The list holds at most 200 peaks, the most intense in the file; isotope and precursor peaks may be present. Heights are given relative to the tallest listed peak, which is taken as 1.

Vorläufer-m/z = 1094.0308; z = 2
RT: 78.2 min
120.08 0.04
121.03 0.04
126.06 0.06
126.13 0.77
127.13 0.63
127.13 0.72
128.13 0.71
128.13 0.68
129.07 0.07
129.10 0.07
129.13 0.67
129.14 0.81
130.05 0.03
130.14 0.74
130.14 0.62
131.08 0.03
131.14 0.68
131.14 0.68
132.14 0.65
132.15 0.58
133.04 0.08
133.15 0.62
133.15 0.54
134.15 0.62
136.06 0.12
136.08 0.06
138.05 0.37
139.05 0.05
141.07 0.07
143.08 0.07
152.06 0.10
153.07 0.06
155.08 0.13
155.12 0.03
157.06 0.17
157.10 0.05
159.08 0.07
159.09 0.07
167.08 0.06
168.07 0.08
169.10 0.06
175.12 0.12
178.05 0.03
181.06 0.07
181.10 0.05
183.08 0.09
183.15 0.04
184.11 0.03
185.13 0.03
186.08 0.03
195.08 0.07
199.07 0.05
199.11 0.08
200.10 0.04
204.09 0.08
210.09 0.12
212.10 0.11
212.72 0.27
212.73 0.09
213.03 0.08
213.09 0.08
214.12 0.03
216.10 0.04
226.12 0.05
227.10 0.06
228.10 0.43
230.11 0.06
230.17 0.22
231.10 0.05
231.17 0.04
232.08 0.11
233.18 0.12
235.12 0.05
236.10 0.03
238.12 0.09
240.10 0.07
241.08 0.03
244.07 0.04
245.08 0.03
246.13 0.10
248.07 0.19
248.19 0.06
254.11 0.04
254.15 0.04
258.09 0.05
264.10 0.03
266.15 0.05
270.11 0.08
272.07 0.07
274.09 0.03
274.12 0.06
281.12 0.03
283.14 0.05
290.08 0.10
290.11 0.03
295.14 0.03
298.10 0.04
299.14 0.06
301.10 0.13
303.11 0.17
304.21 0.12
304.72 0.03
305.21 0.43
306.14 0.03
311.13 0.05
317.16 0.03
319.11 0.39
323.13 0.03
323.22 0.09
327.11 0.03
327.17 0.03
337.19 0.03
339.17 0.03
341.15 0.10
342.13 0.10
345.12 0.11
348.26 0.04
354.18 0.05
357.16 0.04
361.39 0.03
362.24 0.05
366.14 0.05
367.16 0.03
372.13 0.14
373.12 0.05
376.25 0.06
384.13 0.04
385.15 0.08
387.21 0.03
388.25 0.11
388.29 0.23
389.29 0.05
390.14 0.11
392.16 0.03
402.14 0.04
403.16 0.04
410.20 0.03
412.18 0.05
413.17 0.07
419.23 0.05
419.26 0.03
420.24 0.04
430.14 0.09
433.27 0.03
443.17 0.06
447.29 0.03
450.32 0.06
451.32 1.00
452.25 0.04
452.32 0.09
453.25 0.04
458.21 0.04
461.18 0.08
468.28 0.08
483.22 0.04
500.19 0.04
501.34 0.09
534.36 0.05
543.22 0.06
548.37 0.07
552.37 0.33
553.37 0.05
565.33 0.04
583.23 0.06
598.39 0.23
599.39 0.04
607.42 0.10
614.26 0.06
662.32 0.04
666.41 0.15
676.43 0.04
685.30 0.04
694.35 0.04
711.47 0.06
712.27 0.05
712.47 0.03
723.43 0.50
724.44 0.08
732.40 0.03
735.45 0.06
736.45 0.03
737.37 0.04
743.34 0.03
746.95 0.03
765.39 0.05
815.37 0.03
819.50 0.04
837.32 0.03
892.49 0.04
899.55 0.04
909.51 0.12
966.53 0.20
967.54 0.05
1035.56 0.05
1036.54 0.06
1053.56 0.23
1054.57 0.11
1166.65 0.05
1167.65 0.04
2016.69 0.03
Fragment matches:
- 126.13: reporter
- 127.13: reporter
- 127.13: reporter
- 128.13: reporter
- 128.13: reporter
- 129.13: reporter
- 129.14: reporter
- 130.14: reporter
- 130.14: reporter
- 131.14: reporter
- 131.14: reporter
- 132.14: reporter
- 132.15: reporter
- 133.04: C(cam) immonium
- 133.15: reporter
- 133.15: reporter
- 134.15: reporter
- 159.09: W immonium
- 200.10: int AAG
- 212.10: int AGT-H2O
- 214.12: int AAA
- 230.11: int AGT
- 248.07: b2
- 301.10: b3-H2O
- 303.11: int C[Carbamidomethyl]AA
- 305.21: intact tag
- 319.11: b3
- 372.13: b4-H2O
- 385.15: int EC[Carbamidomethyl]L-H2O
- 387.21: int C[Carbamidomethyl]LI
- 390.14: b4
- 403.16: int EC[Carbamidomethyl]L
- 443.17: b5-H2O
- 451.32: y1
- 452.32: y1 isotope
- 461.18: b5
- 500.19: b6-H2O
- 534.36: y2-H2O
- 552.37: y2
- 553.37: y2 isotope
- 666.41: y3
- 723.43: y4
- 724.44: y4 isotope
- 892.49: y5-NH3
- 909.51: y5
- 966.53: y6
- 967.54: y6 isotope
- 1035.56: y7-H2O
- 1036.54: y7-NH3
- 1053.56: y7
- 1054.57: y7 isotope
- 1166.65: y8
- 1167.65: y8 isotope
Interpretation: SC[Carbamidomethyl]AAAGTEC[Carbamidomethyl]LISGWGNTK[TMTpro] (prob. 0.99)
Chemical formula: C85[13C]7H148N24[15N]2O31S2 | Theoretical neutral mass: 2186.0421 Da | Precursor error: +2.3 ppm | Intensity explained: 63% | Residues whose order the peaks leave open: S1-C2, G6-L10

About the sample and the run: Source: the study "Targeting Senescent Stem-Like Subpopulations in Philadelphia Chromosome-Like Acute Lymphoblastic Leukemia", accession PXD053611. The sample originates from Mus musculus. The study looks for mechanisms of therapeutic escape in CRLF2-rearranged Ph-like acute lymphoblastic leukemia patient-derived xenografts treated in vivo with the JAK inhibitor ruxolitinib. Leukemia cells harvested at five treatment timepoints from two xenograft models were combined in one TMT16 phosphoproteomics pool. The pool was fractionated, and each run is one fraction. Sample details: run type: fraction series; material: leukemia cells from xenograft; health: CRLF2-rearranged Ph-like B-cell acute lymphoblastic leukemia; treatment: ruxolitinib in vivo; extract: TiO2 phosphopeptide enrichment; mixed channels: ruxolitinib 0, 3, 7, 28, 56 days in two xenograft models; fraction: 15. The proteins were cleaved with trypsin. Instrument used: Q Exactive HF. Fragmentation used: HCD.